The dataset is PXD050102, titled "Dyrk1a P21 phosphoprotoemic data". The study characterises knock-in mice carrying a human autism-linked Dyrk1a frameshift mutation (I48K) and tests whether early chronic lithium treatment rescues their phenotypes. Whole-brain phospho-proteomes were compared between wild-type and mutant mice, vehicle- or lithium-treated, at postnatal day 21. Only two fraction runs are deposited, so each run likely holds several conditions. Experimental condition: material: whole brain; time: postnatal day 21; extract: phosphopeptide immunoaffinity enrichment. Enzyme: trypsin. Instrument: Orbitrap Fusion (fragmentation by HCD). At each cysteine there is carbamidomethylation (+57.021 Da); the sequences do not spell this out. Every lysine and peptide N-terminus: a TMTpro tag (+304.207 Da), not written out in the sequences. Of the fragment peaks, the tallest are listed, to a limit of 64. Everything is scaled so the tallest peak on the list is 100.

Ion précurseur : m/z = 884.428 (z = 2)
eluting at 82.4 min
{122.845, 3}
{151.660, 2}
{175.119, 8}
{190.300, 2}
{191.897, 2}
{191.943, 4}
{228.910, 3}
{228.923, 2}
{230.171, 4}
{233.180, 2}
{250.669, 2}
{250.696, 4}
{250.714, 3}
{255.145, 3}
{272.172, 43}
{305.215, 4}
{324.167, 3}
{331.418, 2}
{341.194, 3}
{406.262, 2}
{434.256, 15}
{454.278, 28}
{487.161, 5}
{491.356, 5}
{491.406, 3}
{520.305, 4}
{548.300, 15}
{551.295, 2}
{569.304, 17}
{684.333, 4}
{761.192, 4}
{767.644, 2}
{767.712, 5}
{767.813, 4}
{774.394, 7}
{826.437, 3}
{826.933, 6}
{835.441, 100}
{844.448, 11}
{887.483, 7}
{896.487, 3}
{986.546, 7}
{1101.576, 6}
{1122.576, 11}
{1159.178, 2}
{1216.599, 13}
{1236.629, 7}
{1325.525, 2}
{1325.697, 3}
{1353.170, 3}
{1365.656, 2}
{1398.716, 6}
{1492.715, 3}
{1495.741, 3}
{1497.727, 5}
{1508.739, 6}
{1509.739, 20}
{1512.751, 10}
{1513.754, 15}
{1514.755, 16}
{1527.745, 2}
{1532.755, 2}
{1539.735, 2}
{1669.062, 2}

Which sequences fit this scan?
ENPELVDDLS(ph)PR
Match confidence: 0.99

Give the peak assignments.
175.12: y1, 272.17: y2, 434.26: b1, 548.30: b2, 774.39: b4, 887.48: b5, 986.55: b6, 1101.58: b7, 1216.60: b8, 255.15: y2-NH3, 341.19: y3-H3PO4, 454.28: y4-H3PO4, 569.30: y5-H3PO4, 684.33: y6-H3PO4, 896.49: y8-H3PO4, 1122.58: y10-H3PO4, 1236.63: y11-H3PO4, 1398.72: b10-H3PO4, 406.26: a1, 520.31: a2, 835.44: p-H3PO4++, 305.22: intact tag